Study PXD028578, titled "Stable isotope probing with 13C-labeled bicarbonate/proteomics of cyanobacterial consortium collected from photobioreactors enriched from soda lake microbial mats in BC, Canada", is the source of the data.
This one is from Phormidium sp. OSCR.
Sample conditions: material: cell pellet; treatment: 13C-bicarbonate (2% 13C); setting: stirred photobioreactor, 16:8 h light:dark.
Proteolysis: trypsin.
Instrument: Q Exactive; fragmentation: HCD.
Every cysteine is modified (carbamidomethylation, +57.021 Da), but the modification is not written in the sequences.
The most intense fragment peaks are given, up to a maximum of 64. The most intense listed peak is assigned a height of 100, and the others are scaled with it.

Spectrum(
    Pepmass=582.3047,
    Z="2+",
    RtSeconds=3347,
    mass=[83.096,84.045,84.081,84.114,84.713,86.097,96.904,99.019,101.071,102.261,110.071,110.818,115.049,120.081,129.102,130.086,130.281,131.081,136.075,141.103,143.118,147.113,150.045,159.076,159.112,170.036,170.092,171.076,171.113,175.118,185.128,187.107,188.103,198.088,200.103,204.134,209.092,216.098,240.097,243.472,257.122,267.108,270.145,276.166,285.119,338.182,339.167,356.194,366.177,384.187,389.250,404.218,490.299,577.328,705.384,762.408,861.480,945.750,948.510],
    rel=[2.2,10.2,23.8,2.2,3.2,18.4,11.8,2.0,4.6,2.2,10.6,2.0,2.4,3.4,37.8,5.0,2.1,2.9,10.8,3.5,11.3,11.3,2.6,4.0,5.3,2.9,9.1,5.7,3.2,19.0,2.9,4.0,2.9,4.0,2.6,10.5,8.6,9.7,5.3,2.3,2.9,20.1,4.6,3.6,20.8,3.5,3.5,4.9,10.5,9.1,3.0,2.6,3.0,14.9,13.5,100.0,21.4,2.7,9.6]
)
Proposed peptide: GGTSVGQSTLTR
Probability correct: 99%
Formula: C46H82N16O19
Share of listed intensity explained: 53%
Bonds covered: 10 of 11
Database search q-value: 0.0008
Peak identities:
mz,ion
84.045,immonium Q-NH3
86.097,immonium L/I
101.071,immonium Q
115.049,b2
131.081,internal GT-CO
159.076,internal GT
159.112,internal SV-CO
175.118,y1
187.107,internal SV
188.103,a3
198.088,b3-H2O
216.098,b3
276.166,y2
285.119,b4-H2O
384.187,b5-H2O
389.250,y3
490.299,y4
577.328,y5
705.384,y6
762.408,y7
861.480,y8
948.510,y9